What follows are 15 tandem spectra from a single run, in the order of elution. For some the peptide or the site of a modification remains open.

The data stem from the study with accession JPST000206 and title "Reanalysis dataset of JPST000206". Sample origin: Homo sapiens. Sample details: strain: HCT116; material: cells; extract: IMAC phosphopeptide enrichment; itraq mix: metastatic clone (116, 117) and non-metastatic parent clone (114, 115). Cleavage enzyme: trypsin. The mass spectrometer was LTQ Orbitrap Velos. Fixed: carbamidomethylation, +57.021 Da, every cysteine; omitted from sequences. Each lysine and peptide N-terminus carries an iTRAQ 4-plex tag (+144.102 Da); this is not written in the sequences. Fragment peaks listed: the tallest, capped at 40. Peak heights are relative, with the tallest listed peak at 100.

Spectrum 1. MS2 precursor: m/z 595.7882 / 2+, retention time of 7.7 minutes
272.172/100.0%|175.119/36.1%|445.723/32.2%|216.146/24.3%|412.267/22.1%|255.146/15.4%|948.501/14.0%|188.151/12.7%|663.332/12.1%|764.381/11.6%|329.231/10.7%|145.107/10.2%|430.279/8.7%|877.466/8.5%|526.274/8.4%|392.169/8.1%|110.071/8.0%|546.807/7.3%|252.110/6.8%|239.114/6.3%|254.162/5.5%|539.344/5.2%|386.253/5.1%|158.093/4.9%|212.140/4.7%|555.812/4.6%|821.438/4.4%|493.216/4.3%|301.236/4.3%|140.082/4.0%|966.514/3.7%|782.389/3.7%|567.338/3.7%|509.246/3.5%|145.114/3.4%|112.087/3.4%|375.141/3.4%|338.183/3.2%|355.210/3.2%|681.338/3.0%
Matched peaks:
mz,ion
175.119,y1 +R
272.172,y2 +P
216.146,b1 +A
329.231,b2 +L
430.279,b3 +T
567.338,b4 +H
158.093,y1-NH3
254.162,y2-H2O
255.146,y2-NH3
355.210,y3-H3PO4
526.274,y5-H3PO4
663.332,y6-H3PO4
764.381,y7-H3PO4
877.466,y8-H3PO4
412.267,b3-H2O
821.438,b7-H3PO4
188.151,a1
301.236,a2
539.344,a4
546.807,precursor-H3PO4^2+
239.114,internal TH
252.110,internal HN
110.071,imm(H)
112.087,imm(R-NH3)
145.107,tag ion
Best match: ALTHNGT[Phospho]PR (fairly confident)
Modifications: phosphorylation on T7
Precursor error: -9.1 ppm
Explained intensity: 77%
Bonds covered: 6 of 8

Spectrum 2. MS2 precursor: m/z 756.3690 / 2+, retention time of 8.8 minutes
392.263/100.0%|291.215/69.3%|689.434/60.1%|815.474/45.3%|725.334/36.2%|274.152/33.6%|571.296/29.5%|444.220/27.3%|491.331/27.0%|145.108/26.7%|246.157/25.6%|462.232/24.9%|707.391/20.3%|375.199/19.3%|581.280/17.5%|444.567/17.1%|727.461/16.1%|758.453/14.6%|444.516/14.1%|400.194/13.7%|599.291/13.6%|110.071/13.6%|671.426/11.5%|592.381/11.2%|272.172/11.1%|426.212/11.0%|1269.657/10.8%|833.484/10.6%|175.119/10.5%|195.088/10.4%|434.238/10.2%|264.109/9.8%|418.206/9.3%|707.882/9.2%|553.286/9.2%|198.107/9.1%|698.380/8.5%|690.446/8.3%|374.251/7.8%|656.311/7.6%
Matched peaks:
mz,ion
291.215,y1 +K
392.263,y2 +T
491.331,y3 +V
592.381,y4 +T
689.434,y5 +P
274.152,b1 +E
375.199,b2 +T
462.232,b3 +S
599.291,b4 +H
656.311,b5 +G
374.251,y2-H2O
671.426,y5-H2O
758.453,y6-H3PO4
815.474,y7-H3PO4
444.220,b3-H2O
581.280,b4-H2O
725.334,b6-H3PO4
246.157,a1
434.238,a3
571.296,a4
195.088,internal HG
110.071,imm(H)
145.108,tag ion
690.446,y5 isotope
Best match: ETSHGS[Phospho]PTVTK (confident)
Modifications: phosphorylation on S6
Precursor error: -2.5 ppm
Explained intensity: 77%
Bonds covered: 10 of 10

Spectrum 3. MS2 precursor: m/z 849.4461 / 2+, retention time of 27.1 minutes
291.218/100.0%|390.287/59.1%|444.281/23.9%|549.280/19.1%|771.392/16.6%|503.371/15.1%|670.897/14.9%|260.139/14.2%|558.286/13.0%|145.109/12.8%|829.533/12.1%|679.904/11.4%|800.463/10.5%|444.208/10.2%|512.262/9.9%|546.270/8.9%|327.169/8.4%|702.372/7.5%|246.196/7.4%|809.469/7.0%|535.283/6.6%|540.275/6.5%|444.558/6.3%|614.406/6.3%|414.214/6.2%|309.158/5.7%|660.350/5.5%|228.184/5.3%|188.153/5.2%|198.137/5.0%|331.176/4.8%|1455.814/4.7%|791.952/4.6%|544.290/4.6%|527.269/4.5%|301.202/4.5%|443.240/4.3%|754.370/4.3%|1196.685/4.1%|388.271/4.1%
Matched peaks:
mz,ion
291.218,y1 +K
390.287,y2 +V
503.371,y3 +I
829.533,y6 +PTQ
260.139,b1 +D
331.176,b2 +A
546.270,b4 +TN
702.372,b5 +R
614.406,y4-NH3
670.897,y11-H3PO4^2+
414.214,b3-H2O
771.392,b6-H3PO4
549.280,b9-H3PO4^2+
800.463,precursor-H3PO4^2+
309.158,internal PTQ-H2O
327.169,internal PTQ
443.240,internal ATNR
145.109,tag ion
Best match: DATNRS[Phospho]PTQIVK (confident)
Modifications: phosphorylation on S6
Precursor error: +1.4 ppm
Explained intensity: 67%
Bonds covered: 8 of 11

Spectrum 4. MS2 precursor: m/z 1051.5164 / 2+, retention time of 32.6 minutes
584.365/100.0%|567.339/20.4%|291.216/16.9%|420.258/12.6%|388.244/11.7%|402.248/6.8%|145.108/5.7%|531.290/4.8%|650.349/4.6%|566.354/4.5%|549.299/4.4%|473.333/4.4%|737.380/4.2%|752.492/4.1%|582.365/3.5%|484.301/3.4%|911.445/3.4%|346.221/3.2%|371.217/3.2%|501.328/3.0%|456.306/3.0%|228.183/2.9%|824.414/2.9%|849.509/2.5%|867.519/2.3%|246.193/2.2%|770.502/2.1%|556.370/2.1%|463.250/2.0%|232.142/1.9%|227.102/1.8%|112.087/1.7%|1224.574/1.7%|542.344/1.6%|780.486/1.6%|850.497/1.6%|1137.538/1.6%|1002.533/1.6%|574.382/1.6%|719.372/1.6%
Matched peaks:
mz,ion
291.216,y1 +K
420.258,y2 +E
549.299,y3 +E
650.349,y4 +T
737.380,y5 +S
824.414,y6 +S
911.445,y7 +S
1137.538,y9 +PE
1224.574,y10 +S
232.142,b1 +S
388.244,b2 +R
501.328,b3 +L
402.248,y2-H2O
531.290,y3-H2O
719.372,y5-H2O
371.217,b2-NH3
484.301,b3-NH3
584.365,b4-H3PO4
780.486,b6-H3PO4
867.519,b7-H3PO4
473.333,a3
1002.533,precursor-H3PO4^2+
227.102,internal PE
112.087,imm(R-NH3)
145.108,tag ion
Best match: SRLT[Phospho]PVSPESSSTEEK (fairly confident)
Modifications: phosphorylation on T4
Precursor error: -0.1 ppm
Explained intensity: 78%
Bonds covered: 12 of 15

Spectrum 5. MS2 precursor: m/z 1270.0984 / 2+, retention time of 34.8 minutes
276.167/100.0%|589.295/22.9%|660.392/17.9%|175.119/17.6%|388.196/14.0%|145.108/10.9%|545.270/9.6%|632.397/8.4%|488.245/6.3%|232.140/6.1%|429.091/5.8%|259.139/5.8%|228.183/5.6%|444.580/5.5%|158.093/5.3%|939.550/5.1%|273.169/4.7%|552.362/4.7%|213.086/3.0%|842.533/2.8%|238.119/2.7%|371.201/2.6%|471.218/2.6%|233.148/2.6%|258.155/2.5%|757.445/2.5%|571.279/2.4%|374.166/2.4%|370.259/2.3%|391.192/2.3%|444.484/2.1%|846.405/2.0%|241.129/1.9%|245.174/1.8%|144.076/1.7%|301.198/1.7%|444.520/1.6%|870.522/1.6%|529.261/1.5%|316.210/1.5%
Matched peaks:
mz,ion
175.119,y1 +R
276.167,y2 +T
391.192,y3 +D
488.245,y4 +P
589.295,y5 +T
846.405,y8 +AAD
273.169,b1 +Q
388.196,b2 +D
660.392,b3 +K
757.445,b4 +P
870.522,b5 +L
158.093,y1-NH3
258.155,y2-H2O
259.139,y2-NH3
374.166,y3-NH3
471.218,y4-NH3
571.279,y5-H2O
939.550,b6-H3PO4
245.174,a1
632.397,a3
842.533,a5
213.086,internal PD
370.259,internal KP
145.108,tag ion
Best match: QDKPLS[Phospho]PAGSSQEAADTPDTR (leaning); else QDKPLSPAGS[Phospho]SQEAADTPDTR (doubtful); else QDKPLSPAGSS[Phospho]QEAADTPDTR (doubtful)
Positional isomers that this scan does not fully resolve.

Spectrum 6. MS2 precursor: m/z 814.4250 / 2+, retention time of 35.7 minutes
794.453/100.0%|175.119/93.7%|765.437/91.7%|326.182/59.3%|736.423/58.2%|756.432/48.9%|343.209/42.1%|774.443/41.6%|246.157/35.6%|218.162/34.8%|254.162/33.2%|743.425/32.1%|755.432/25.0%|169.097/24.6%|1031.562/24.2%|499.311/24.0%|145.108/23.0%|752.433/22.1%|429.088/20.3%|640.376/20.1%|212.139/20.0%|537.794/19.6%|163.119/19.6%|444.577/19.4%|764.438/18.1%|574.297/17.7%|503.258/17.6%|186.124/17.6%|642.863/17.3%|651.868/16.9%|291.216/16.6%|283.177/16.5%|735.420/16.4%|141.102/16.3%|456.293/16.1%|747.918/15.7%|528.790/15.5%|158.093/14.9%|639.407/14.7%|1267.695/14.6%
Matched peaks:
mz,ion
175.119,y1 +R
456.293,y4 +LPA
640.376,y6 +PS
794.453,y8 +PG
246.157,b1 +T
343.209,b2 +P
499.311,b3 +R
158.093,y1-NH3
326.182,y3-NH3
1031.562,y11-H3PO4
736.423,b6-H3PO4
537.794,b10-H3PO4^2+
642.863,b12-H3PO4^2+
218.162,a1
765.437,precursor-H3PO4^2+
141.102,internal PA-CO
169.097,internal PA
254.162,internal PR
145.108,tag ion
Best match: TPRPAS[Phospho]PGPSLPAR (confident)
Modifications: phosphorylation on S6
Precursor error: -0.6 ppm
Explained intensity: 63%
Bonds covered: 7 of 13

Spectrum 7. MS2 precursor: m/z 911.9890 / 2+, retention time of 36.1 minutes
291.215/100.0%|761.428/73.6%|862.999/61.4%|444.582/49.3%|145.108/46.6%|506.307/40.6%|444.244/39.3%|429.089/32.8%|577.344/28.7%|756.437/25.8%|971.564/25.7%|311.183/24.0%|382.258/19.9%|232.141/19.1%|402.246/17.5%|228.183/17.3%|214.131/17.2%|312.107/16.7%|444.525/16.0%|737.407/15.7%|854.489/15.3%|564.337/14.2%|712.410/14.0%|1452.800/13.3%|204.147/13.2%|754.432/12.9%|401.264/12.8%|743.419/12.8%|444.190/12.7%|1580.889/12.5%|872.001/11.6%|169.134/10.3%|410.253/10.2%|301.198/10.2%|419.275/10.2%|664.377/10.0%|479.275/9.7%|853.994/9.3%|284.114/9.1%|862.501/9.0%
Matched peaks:
mz,ion
291.215,y1 +K
419.275,y2 +Q
506.307,y3 +S
577.344,y4 +A
664.377,y5 +S
761.428,y6 +P
971.564,y8 +PL
564.337,y9^2+ +R
756.437,y13^2+
312.107,b1 +S[Phospho]
401.264,y2-H2O
402.246,y2-NH3
743.419,y6-H2O
311.183,b2-H3PO4
410.253,b3-H3PO4
754.432,b6-H3PO4
284.114,a1
862.999,precursor-H3PO4^2+
145.108,tag ion
Best match: S[Phospho]PVSTRPLPSASQK (confident)
Modifications: phosphorylation on S1
Precursor error: +2.2 ppm
Explained intensity: 60%
Bonds covered: 9 of 13

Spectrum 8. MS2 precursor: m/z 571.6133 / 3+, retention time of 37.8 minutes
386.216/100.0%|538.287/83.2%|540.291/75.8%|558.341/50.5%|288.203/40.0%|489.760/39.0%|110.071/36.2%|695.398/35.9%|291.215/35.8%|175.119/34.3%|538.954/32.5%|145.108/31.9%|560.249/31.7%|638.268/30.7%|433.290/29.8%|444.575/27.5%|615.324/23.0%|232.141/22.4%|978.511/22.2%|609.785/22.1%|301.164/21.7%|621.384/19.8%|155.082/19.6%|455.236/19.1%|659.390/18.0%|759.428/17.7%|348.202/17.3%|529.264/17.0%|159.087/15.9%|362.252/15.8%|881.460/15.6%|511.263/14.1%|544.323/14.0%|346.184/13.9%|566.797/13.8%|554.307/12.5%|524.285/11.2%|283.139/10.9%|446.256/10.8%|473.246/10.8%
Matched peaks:
mz,ion
175.119,y1 +R
346.184,y3 +NG
558.341,y5 +LV
695.398,y6 +H
348.202,y6^2+
881.460,y8 +GE
978.511,y9 +P
489.760,y9^2+
538.287,y10^2+ +P
566.797,y11^2+ +G
615.324,y12^2+ +P
232.141,b1 +S
638.268,b5
386.216,b3-H3PO4
540.291,b5-H3PO4
529.264,b10-H3PO4^2+
538.954,precursor-H3PO4^3+
155.082,internal PG
110.071,imm(H)
145.108,tag ion
Best match: SAT[Phospho]PGPPGEHLVNGR (leaning); else S[Phospho]ATPGPPGEHLVNGR (doubtful)
Positional isomers that this scan does not fully resolve.

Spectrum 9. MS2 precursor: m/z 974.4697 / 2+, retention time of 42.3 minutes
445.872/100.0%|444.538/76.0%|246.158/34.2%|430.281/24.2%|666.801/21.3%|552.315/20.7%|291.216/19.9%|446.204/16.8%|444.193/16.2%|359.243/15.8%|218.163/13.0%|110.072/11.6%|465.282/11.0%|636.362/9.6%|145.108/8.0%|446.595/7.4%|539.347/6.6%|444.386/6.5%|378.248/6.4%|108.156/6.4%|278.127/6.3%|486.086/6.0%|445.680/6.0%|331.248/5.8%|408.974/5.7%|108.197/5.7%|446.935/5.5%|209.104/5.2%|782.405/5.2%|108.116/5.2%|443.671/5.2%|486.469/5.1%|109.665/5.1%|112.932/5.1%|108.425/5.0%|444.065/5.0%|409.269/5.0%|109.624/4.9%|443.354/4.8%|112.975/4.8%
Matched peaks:
mz,ion
291.216,y1 +K
378.248,y2 +S
465.282,y3 +S
552.315,y4 +S
782.405,y6 +TE
246.158,b1 +T
359.243,b2 +I
430.281,b3 +A
636.362,b5-H3PO4
218.163,a1
331.248,a2
110.072,imm(H)
145.108,tag ion
Best match: TIAHS[Phospho]PTSFTESSSK (fairly confident); else TIAHSPTS[Phospho]FTESSSK (doubtful); else TIAHSPT[Phospho]SFTESSSK (doubtful)
Positional isomers that this scan does not fully resolve.
Modifications: phosphorylation on S5
Precursor error: +0.9 ppm
Explained intensity: 34%
Bonds covered: 8 of 14

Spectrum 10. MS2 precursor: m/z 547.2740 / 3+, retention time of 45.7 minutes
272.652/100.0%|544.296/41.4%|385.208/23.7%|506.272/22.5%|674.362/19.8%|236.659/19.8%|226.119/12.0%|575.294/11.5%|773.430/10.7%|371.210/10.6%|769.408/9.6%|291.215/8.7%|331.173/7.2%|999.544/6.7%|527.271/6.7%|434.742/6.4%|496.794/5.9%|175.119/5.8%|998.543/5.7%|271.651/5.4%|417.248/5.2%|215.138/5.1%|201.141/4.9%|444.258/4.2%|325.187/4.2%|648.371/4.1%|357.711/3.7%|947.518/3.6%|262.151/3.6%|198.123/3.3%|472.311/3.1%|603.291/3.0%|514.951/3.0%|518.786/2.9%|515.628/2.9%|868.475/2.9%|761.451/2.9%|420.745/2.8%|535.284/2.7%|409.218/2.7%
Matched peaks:
mz,ion
175.119,y1 +R
262.151,y2 +S
409.218,y3 +F
506.272,y4 +P
215.138,b2^2+ +RQ
544.296,b3 +D
272.652,b3^2+
769.408,b5 +PQ
385.208,b5^2+
868.475,b6 +V
434.742,b6^2+
575.294,y5-H3PO4
674.362,y6-H3PO4
773.430,y7-H3PO4
998.543,y9-H3PO4
527.271,b3-NH3
518.786,b8-H3PO4^2+
198.123,internal PQ-CO
226.119,internal PQ
325.187,internal PQV
999.544,y9-H3PO4 isotope
Best match: RQDPQVVS[Phospho]PFSR (confident)
Modifications: phosphorylation on S8
Precursor error: +0.0 ppm
Explained intensity: 75%
Bonds covered: 8 of 11

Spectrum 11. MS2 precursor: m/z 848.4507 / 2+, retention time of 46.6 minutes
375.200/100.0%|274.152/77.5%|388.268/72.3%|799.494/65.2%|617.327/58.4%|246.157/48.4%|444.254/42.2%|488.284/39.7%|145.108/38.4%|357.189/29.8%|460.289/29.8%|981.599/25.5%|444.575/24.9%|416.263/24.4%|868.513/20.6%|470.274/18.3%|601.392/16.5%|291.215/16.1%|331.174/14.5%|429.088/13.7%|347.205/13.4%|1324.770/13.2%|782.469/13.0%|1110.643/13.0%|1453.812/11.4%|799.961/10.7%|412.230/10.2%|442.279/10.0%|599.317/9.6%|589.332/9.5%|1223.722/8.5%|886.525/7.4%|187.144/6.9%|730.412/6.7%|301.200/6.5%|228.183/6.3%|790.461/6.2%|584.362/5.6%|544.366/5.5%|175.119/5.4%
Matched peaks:
mz,ion
291.215,y1 +K
388.268,y2 +P
544.366,y3 +R
601.392,y4 +G
799.494,y6 +PT
274.152,b1 +E
375.200,b2 +T
488.284,b3 +I
617.327,b4 +E
730.412,b5 +L
584.362,y4-NH3
782.469,y6-NH3
868.513,y7-H3PO4
981.599,y8-H3PO4
1110.643,y9-H3PO4
1223.722,y10-H3PO4
1324.770,y11-H3PO4
357.189,b2-H2O
470.274,b3-H2O
599.317,b4-H2O
246.157,a1
347.205,a2
460.289,a3
589.332,a4
412.230,internal PTGR
145.108,tag ion
Best match: ETIELS[Phospho]PTGRPK (confident)
Modifications: phosphorylation on S6
Precursor error: +1.2 ppm
Explained intensity: 80%
Bonds covered: 10 of 11

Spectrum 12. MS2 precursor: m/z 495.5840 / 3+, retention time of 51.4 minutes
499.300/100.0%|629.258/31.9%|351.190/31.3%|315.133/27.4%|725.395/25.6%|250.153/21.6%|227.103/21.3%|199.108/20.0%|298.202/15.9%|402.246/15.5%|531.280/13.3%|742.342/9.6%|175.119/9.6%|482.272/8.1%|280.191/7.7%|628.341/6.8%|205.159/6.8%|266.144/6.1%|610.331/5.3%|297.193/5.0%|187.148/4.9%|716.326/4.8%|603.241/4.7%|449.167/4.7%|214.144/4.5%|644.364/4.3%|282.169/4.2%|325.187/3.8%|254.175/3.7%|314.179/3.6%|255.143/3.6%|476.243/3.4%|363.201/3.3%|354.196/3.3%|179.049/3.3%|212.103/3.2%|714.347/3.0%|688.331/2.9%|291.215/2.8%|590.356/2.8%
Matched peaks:
mz,ion
175.119,y1 +R
402.246,y4 +GGL
499.300,y5 +P
250.153,y5^2+
628.341,y6 +E
725.395,y7 +P
363.201,y7^2+
282.169,b1 +H
449.167,b2 +S[Phospho]
482.272,y5-NH3
610.331,y6-H2O
354.196,y7-H2O^2+
351.190,b2-H3PO4
629.258,b4-H2O
315.133,b4-H2O^2+
742.342,b5-H2O
254.175,a1
199.108,internal PT
212.103,internal PGG
227.103,internal PE
325.187,internal PGGL
Best match: HS[Phospho]PTLPEPGGLR (confident)
Modifications: phosphorylation on S2
Precursor error: -0.3 ppm
Explained intensity: 78%
Bonds covered: 7 of 11

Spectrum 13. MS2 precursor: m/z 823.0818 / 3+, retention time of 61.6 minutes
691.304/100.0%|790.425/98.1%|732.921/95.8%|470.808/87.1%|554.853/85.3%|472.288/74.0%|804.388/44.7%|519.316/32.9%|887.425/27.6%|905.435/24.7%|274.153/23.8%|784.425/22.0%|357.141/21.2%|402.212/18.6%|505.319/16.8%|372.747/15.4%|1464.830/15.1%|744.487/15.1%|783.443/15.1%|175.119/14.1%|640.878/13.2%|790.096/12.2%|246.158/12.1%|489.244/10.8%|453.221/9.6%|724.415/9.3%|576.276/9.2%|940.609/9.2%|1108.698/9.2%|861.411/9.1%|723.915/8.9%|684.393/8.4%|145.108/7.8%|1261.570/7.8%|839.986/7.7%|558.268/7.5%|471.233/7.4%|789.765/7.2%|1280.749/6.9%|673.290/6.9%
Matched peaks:
mz,ion
175.119,y1 +R
472.288,y4 +PLS
744.487,y5 +K
372.747,y5^2+
940.609,y7 +PV
470.808,y7^2+
274.153,b1 +E
402.212,b2 +Q
489.244,b3 +S
576.276,b4 +S
691.304,b5 +D
804.388,b6 +L
905.435,b7 +T
1261.570,b11
505.319,y8-H3PO4^2+
1108.698,y9-H3PO4
554.853,y9-H3PO4^2+
1280.749,y11-H3PO4
640.878,y11-H3PO4^2+
684.393,y12-H3PO4^2+
1464.830,y13-H3PO4
732.921,y13-H3PO4^2+
783.443,y14-H3PO4^2+
839.986,y15-H3PO4^2+
471.233,b3-H2O
558.268,b4-H2O
673.290,b5-H2O
887.425,b7-H2O
246.158,a1
790.425,precursor-H3PO4^3+
357.141,internal PSGD
145.108,tag ion
Best match: EQSSDLTPSGDVS[Phospho]PVKPLSR (confident)
Modifications: phosphorylation on S13
Precursor error: -0.5 ppm
Explained intensity: 89%
Bonds covered: 12 of 19

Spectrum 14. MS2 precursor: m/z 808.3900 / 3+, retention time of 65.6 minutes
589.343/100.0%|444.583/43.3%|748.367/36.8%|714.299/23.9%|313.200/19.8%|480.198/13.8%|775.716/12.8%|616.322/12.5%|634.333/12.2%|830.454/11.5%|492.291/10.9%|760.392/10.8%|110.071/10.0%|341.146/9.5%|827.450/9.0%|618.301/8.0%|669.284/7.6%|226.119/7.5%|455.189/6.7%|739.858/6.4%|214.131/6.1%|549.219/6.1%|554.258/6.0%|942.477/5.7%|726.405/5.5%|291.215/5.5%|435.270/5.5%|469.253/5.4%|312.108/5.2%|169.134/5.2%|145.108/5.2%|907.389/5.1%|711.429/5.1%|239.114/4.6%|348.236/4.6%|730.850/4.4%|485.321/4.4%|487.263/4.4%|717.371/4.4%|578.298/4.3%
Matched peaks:
mz,ion
291.215,y1 +K
348.236,y2 +G
435.270,y3 +S
492.291,y4 +G
589.343,y5 +P
726.405,y6 +H
827.450,y7 +T
942.477,y8 +D
578.298,y10^2+ +NV
748.367,y13^2+ +PQD
312.108,b1 +S[Phospho]
739.858,y13-NH3^2+
313.200,b2-H3PO4
480.198,b3-H2O
487.263,b4-H3PO4
634.333,b5-H3PO4
714.299,b5-H2O
830.454,b7-H3PO4
226.119,internal PQ
239.114,internal TH
341.146,internal PQD
455.189,internal PQDN
554.258,internal PQDNV
669.284,internal PQDNVD
110.071,imm(H)
145.108,tag ion
Best match: S[Phospho]VSSFPVPQDNVDTHPGSGK (fairly confident)
Modifications: phosphorylation on S1
Precursor error: +3.0 ppm
Explained intensity: 72%
Bonds covered: 11 of 19

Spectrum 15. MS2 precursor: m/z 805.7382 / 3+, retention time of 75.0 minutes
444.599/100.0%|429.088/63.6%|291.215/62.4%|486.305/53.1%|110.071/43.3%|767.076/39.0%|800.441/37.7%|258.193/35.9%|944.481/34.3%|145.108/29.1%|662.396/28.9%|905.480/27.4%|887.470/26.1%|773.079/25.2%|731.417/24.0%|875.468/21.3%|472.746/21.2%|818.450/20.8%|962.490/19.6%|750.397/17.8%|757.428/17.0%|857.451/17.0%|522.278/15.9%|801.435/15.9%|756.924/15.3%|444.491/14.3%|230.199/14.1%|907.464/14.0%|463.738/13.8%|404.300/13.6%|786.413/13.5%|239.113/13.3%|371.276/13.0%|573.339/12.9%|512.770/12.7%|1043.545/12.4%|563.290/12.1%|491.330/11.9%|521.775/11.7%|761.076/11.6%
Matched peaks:
mz,ion
291.215,y1 +K
404.300,y2 +L
491.330,y3 +S
662.396,y5 +GN
258.193,b1 +L
371.276,b2 +I
486.305,b3 +D
573.339,b4 +S
875.468,b8
962.490,b9 +S
750.397,b14^2+
731.417,y6-H3PO4
818.450,y7-H3PO4
905.480,y8-H3PO4
521.775,y9-H3PO4^2+
786.413,b7-H2O
857.451,b8-H2O
944.481,b9-H2O
1043.545,b10-H2O
230.199,a1
773.079,precursor-H3PO4^3+
239.113,internal TH
110.071,imm(H)
145.108,tag ion
Best match: LIDSSGSASVLTHSSS[Phospho]GNSLK (fairly confident); else LIDSSGSASVLTHSS[Phospho]SGNSLK (doubtful)
Positional isomers that this scan does not fully resolve.
Modifications: phosphorylation on S16
Precursor error: -0.3 ppm
Explained intensity: 57%
Bonds covered: 11 of 20